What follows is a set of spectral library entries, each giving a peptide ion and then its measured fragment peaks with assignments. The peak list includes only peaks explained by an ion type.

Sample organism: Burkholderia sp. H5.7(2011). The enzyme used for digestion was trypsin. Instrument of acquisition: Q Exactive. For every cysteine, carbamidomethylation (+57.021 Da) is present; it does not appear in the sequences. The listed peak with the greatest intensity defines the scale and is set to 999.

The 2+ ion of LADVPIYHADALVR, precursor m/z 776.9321
110.071 117 immonium H
136.076 215 immonium Y
157.134 115 a2
175.119 119 y1
183.149 117 internal-PI-CO
185.128 189 b2
211.144 72 internal-PI
300.155 708 b3
371.229 184 a4
374.208 36 internal-PIY
391.219 24 y7 2+
399.224 40 b4
458.309 120 y4
472.753 110 y8 2+
529.291 22 y9 2+
573.331 40 y5
577.818 668 y10 2+
627.352 118 y11 2+
644.374 130 y6
720.380 23 y13 2+
781.430 258 y7
944.497 266 y8
1057.567 96 y9
1154.632 999 y10
Probability correct: 99%

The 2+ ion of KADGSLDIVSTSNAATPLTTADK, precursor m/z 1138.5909
200.140 43 b2
262.140 104 y2
294.184 40 internal-TPL-H2O
297.158 25 b3-H2O
312.192 59 internal-TPL
315.166 392 b3
333.177 117 y3
413.239 39 internal-TPLT
434.225 203 y4
459.220 40 b5
535.272 263 y5
572.305 100 b6
599.306 117 internal-PLTTAD
680.346 45 b14 2+
687.330 321 b7
727.400 78 y7-H2O
745.410 999 y7
772.419 52 a8
782.410 45 b8-H2O
800.414 238 b8
828.444 41 y8-H2O
846.456 277 y8
871.487 62 a9
899.485 419 b9
917.496 162 y9
986.523 76 b10
988.534 121 y10
1039.018 36 y21 2+
1074.548 47 y22 2+
1087.566 75 b11
1102.573 103 y11
1129.591 303 prec-H2O 2+
1130.075 310 prec-NH3 2+
1174.595 40 b12
1189.609 147 y12
1288.638 41 b13
1290.649 157 y13
1359.667 126 b14
1377.688 531 y14
1430.714 134 b15
1476.756 287 y15
1513.756 113 b16-H2O
1514.737 74 b16-NH3
1531.762 376 b16
1589.835 170 y16
1704.863 97 y17
1741.907 62 b18
1842.952 47 b19
1943.977 25 b20
1962.016 201 y20
Probability correct: 99%

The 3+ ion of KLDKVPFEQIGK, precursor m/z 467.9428
101.071 60 immonium Q
120.081 179 immonium F
129.103 999 y1-H2O
130.087 142 y1-NH3
147.113 157 y1
186.124 86 y2-H2O
204.135 247 y2
284.180 64 b5-NH3 2+
317.218 146 y3
340.186 69 b3-NH3
343.198 111 internal-DKV
357.214 139 b3
374.171 103 internal-PFE
405.176 100 internal-FEQ
409.724 385 y7 2+
445.278 75 y4
456.282 258 internal-LDKV
462.267 105 prec-NH3 3+
485.310 155 b4
502.228 254 internal-PFEQ
556.304 62 y5-H2O
566.367 133 b5-H2O
574.320 243 y5
584.380 80 b5
615.313 142 internal-PFEQI
721.389 316 y6
818.442 826 y7
917.516 74 y8
Probability correct: 98%

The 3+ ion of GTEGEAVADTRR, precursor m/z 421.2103
102.055 279 immonium E
131.082 278 a2
141.066 235 b2-H2O
159.077 227 b2
175.119 298 y1
216.638 358 y3 2+
258.108 95 internal-GEA
270.108 80 b3-H2O
309.669 145 y5 2+
359.204 135 y6 2+
394.723 374 y7 2+
432.269 104 y3
459.245 115 y8 2+
487.755 999 y9 2+
543.270 287 y10-H2O 2+
552.276 672 y10 2+
601.304 190 y5-NH3
618.330 63 y5
Probability correct: 99%

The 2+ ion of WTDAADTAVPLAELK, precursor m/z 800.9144
129.102 134 y1-H2O
147.112 56 y1
159.091 538 immonium W
258.107 55 internal-DAA
260.139 125 a2
260.196 41 y2
288.134 91 b2
359.155 38 internal-TDAA
385.145 66 b3-H2O
403.158 154 b3
411.223 136 internal-PLAE
460.272 124 y4
474.190 70 b4
524.304 65 internal-PLAEL
545.227 57 b5
573.368 290 y5
670.411 999 y6
769.471 183 y7
840.509 175 y8
941.567 264 y9
1056.584 207 y10
1127.616 257 y11
1198.645 125 y12
1313.684 244 y13
1414.723 71 y14
Probability correct: 99%